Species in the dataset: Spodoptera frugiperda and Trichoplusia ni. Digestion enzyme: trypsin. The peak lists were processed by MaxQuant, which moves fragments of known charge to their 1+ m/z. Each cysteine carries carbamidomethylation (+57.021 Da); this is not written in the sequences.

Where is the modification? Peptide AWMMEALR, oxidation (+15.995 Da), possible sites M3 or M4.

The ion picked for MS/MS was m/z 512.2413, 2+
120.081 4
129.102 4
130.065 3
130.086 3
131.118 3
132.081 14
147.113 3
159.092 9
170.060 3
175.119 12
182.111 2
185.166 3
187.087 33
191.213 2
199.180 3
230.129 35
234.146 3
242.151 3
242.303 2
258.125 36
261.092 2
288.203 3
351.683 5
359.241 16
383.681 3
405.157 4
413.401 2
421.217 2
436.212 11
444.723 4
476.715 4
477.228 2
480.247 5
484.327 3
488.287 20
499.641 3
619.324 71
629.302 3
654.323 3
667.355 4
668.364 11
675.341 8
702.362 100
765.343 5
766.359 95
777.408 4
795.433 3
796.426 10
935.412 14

The modification is on M3: AWM[+15.9949]MEALR. b3 at 405.157 and y5 at 619.324 can be matched with the modification on M3, but not with it on M4.

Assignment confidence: 99%
Fragment matches:
- 159.09: W immonium
- 175.12: y1
- 230.13: a2
- 258.13: b2
- 261.09: int. ME
- 288.20: y2
- 351.68: y6-CH4SO 2+
- 359.24: y3
- 383.68: y6 2+
- 405.16: b3
- 444.72: y7-CH4SO 2+
- 476.72: y7 2+
- 488.29: y4
- 619.32: y5
- 702.36: y6-CH4SO
- 766.36: y6
- 935.41: y7-NH3